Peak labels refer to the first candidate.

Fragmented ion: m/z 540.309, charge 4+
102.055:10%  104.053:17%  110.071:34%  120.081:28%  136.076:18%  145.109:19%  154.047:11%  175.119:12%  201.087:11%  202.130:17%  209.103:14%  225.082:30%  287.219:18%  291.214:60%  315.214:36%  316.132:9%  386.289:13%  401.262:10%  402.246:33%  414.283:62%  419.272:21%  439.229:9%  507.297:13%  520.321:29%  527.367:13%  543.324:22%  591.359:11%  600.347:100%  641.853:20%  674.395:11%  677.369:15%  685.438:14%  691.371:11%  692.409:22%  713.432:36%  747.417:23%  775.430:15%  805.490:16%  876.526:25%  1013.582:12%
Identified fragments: imm(E) 102.055, imm(M) 104.053, imm(H) 110.071, cleaved tag 145.109, b1 202.130, internal HA 209.103, a2 287.219, y1 291.214, b2 315.214, a3 386.289, y2-18 401.262, y2-17 402.246, b3 414.283, y2 419.272, internal TTVH 439.229, y8^2 507.297, y3 520.321, b4 543.324, y4 591.359, b5 600.347, b11^2 641.853, y5-18 674.395, b12^2 677.369, a6 685.438, y5 692.409, b6 713.432, b14-18^2 775.430, y6 805.490, y7 876.526, y8 1013.582
Peptide: [iTRAQ4plex]-GIVEGLMTTVHAITATQK[iTRAQ4plex]
How sure: secure, 99%
Chemical formula: C89[13C]6H164N24[15N]2O28S
Monoisotopic mass: 2157.2071 Da
Matched intensity: 82%
Order taken from the database: M7-V10

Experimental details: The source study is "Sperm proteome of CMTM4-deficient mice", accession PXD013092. The sample material stems from Mus musculus. Experimental condition: material: sperm; itraq mix: Cmtm4 knockout and wild type. Proteins were proteolysed with trypsin. Instrument for these spectra: Q Exactive.